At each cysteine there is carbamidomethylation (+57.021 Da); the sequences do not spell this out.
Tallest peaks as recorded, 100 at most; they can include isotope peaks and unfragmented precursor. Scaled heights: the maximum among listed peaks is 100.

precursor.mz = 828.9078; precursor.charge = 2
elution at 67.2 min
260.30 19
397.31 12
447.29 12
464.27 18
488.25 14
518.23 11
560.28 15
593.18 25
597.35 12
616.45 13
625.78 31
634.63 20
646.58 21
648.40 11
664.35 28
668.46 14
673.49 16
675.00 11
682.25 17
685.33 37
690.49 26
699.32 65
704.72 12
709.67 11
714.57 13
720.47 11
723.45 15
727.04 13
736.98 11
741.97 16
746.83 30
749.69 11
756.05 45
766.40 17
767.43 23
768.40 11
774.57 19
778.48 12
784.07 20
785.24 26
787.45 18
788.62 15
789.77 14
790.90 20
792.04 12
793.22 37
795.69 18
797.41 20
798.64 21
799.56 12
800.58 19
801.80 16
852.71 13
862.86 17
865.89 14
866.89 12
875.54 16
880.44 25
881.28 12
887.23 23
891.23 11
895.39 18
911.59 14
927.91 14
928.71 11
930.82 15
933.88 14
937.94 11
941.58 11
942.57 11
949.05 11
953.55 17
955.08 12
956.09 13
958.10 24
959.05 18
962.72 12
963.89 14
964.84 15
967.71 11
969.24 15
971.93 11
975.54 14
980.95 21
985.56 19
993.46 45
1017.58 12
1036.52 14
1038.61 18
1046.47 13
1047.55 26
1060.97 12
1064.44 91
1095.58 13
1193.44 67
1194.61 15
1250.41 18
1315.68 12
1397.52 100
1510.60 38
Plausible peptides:
  FADEFNRLAEGFLQ, almost certain
Modified residues: none | Precursor error: +4.0 ppm | Protein: Biphenyl hydrolase like (BPHL, F1MFG7) | Organism: Bos taurus | Precursor neutral mass: 1655.801 Da | Stretches of unproven order: F1-F5, N6-R7
Annotated peaks: 1397.52 = b12, 1064.44 = b9, 1193.44 = b10, 699.32 = b12++, 993.46 = b8, 1510.60 = b13, 625.78 = b11++, 664.35 = y6, 1047.55 = y9, 593.18 = y5, 880.44 = b7, 1250.41 = b11, 464.27 = y4, 1046.47 = b9-H2O, 881.28 = b7 iso1

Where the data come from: Origin (species): Bos taurus. Sample details: material: granulosa cells; setting: small antral follicles 3-6 mm; extract: SDS-PAGE 10 bands, in-gel trypsin digest. Cleavage enzyme: trypsin. MS/MS acquired on LTQ Orbitrap Velos. Fragment m/z values are accurate only to about 0.5.